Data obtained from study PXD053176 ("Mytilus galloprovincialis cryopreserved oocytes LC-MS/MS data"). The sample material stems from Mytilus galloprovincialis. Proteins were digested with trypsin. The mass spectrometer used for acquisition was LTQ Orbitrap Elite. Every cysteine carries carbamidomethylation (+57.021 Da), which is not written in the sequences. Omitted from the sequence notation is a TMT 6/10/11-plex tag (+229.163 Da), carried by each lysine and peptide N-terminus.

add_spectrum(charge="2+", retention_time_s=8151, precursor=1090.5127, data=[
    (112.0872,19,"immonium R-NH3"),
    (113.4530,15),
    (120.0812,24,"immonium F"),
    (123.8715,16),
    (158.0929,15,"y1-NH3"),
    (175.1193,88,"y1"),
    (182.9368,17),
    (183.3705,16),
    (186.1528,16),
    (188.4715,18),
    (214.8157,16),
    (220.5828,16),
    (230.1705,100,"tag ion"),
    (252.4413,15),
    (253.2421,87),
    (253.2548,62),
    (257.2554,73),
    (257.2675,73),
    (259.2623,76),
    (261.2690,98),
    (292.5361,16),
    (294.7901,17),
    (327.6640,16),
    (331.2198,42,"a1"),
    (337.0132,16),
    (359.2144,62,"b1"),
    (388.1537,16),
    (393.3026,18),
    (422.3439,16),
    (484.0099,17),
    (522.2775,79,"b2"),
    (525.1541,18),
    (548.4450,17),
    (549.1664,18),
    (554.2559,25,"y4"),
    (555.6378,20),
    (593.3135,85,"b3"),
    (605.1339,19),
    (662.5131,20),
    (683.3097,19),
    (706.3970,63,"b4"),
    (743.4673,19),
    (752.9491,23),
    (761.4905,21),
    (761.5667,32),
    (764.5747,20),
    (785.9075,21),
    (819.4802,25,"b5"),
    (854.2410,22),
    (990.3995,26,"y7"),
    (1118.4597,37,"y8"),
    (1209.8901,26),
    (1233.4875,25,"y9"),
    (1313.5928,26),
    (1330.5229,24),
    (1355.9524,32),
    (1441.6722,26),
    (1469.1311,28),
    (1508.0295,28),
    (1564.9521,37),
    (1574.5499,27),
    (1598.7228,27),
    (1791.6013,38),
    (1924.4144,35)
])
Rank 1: EYAILQDQCFEYTDR
Match confidence: 99%
Mods: only the fixed ones; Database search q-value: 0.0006; Neutral mass: 2179.011 Da